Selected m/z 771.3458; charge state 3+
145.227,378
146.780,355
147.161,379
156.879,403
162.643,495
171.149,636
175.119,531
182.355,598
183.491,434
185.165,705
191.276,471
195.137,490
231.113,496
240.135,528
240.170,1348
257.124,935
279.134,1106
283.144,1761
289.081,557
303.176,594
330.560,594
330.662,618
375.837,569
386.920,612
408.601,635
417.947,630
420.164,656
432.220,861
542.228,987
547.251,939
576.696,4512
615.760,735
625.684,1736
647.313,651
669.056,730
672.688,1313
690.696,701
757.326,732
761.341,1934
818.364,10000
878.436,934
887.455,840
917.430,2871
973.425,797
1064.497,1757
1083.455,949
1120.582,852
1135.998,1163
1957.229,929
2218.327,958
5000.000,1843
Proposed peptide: NGYHGDLNETFFVGDVDEGAR [good]
PTMs: none
Precursor mass error: +0.6 ppm
Share of listed intensity explained: 40%
Cleavages seen: 9 of 20
Neutral mass: 2311.016 Da
Matched peaks: y1 = 175.12, y3 = 303.18, y4 = 432.22, b10-H2O++ = 542.23, y5 = 547.25, b11-H2O++ = 615.76, b7 = 757.33, y7 = 761.34, y8 = 818.36, y9 = 917.43, y10 = 1064.50, b10-H2O = 1083.46

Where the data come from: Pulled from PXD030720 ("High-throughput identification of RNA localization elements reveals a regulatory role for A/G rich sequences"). Species sampled: Mus musculus. Recorded for this sample: material: RNA pull-down eluate from differentiated neuronal cell lysate; extract: desthiobiotinylated RNA affinity purification. The proteins underwent trypsin digestion. The experiment used Q Exactive HF as its mass spectrometer. Where isotope peaks gave a fragment's charge, it was converted to its singly charged m/z.